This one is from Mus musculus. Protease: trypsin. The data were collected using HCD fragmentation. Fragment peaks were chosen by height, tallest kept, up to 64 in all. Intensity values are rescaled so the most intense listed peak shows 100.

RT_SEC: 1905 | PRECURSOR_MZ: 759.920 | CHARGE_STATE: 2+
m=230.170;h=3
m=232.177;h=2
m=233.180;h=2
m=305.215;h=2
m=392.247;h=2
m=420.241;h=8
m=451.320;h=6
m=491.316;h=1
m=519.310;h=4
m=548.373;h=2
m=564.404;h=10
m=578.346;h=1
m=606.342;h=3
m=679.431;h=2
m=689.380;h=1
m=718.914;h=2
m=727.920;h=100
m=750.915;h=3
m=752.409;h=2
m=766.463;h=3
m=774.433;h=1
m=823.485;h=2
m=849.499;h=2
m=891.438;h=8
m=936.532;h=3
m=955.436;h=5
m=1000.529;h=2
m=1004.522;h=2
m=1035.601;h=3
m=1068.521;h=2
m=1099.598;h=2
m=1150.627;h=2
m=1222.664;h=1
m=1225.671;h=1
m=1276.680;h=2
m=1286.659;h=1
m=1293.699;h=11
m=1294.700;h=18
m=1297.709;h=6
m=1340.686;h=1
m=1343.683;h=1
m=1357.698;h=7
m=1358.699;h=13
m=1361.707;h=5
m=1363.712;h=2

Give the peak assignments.
y1 +K(tmtpro) at 451.32 | y2 +L at 564.40 | y3 +D at 679.43 | y4 +S at 766.46 | y6 +SM(ox) at 1000.53 | y7 +V at 1099.60 | b1 +(tmtpro)-D at 420.24 | b2 +V at 519.31 | b3 +S at 606.34 | b6 +M(ox)SD at 955.44 | b7 +L at 1068.52 | y5-CH4SO at 849.50 | y6-CH4SO at 936.53 | y7-CH4SO at 1035.60 | b4-CH4SO at 689.38 | b6-CH4SO at 891.44 | b7-CH4SO at 1004.52 | a1 at 392.25 | a2 at 491.32 | a3 at 578.35 | prec-CH4SO++ at 727.92 | prec-H2O++ at 750.92 | whole tag at 305.22

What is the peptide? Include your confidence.
1. (tmtpro)-DVSM(ox)SDLK(tmtpro) [99%]

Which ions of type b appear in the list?
b1, b2, b3, b6 and b7.

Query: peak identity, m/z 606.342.
Peak m/z 606.342 -> b3: the first 3 residues (DVS), charge 1+.

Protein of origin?
Exocyst complex component 6B (Exoc6b, A6H5Z3), residues 195 to 202.